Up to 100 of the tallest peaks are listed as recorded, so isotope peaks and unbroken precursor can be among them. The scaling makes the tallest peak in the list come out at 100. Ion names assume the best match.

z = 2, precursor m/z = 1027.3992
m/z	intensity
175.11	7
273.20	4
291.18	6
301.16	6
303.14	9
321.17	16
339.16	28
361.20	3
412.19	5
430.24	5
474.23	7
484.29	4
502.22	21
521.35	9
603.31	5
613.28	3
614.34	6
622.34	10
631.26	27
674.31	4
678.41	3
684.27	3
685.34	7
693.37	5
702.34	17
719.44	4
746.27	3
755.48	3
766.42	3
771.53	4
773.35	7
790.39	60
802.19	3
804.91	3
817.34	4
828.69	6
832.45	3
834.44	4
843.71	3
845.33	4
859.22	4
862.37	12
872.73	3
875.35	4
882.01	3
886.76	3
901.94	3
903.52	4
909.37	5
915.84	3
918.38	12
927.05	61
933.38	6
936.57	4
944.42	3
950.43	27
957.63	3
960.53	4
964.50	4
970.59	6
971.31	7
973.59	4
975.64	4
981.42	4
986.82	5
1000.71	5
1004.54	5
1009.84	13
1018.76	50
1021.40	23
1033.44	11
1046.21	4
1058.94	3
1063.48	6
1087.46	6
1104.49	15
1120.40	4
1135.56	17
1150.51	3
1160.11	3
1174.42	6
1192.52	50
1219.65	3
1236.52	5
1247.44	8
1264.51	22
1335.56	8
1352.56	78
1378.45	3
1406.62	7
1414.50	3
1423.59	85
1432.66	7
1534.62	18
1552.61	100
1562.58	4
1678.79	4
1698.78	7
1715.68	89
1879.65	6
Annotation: {"175.11": "y1", "361.20": "y3", "521.35": "y4", "622.34": "y5", "693.37": "y6", "790.39": "y7", "950.43": "y8", "1021.40": "y9", "1135.56": "y10", "1192.52": "y11", "1352.56": "y12", "1423.59": "y13", "1552.61": "y14", "1715.68": "y15", "927.05": "y16^2", "970.59": "y17^2", "339.16": "b3", "502.22": "b4", "631.26": "b5", "702.34": "b6", "862.37": "b7", "1033.44": "b9", "1104.49": "b10", "1264.51": "b11", "1432.66": "b13", "1879.65": "b17", "273.20": "y2-NH3", "773.35": "y7-NH3", "933.38": "y8-NH3", "1174.42": "y11-H2O", "1335.56": "y12-NH3", "1406.62": "y13-NH3", "1534.62": "y14-H2O", "321.17": "b3-H2O", "484.29": "b4-H2O", "613.28": "b5-H2O", "614.34": "b5-NH3", "684.27": "b6-H2O", "685.34": "b6-NH3", "845.33": "b7-NH3", "1087.46": "b10-NH3", "1247.44": "b11-NH3", "1414.50": "b13-H2O", "474.23": "a4", "603.31": "a5", "674.31": "a6", "834.44": "a7", "1236.52": "a11", "1018.76": "precursor-H2O^2"}
Rank 1: NSHYEAC(cam)GNAC(cam)PATC(cam)ADR [99%]
PTMs: carbamidomethylation on C7, carbamidomethylation on C11 and carbamidomethylation on C15
Elemental formula: C79H120N28O31S3
Theoretical neutral mass: 2052.7836 Da
Share of listed intensity explained: 81%
Protein: IgGFc-binding protein-like (LOC110091486, A0A6J0VEL6)
Position in protein: 448-465
Species: Pogona vitticeps
Observed mass: 2052.784 Da

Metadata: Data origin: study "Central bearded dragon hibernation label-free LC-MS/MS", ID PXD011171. This sample is of Pogona vitticeps origin. Digestion was done with trypsin. Source instrument: Orbitrap Fusion Lumos. Low-resolution MS/MS; allow 0.5 m/z on fragment masses.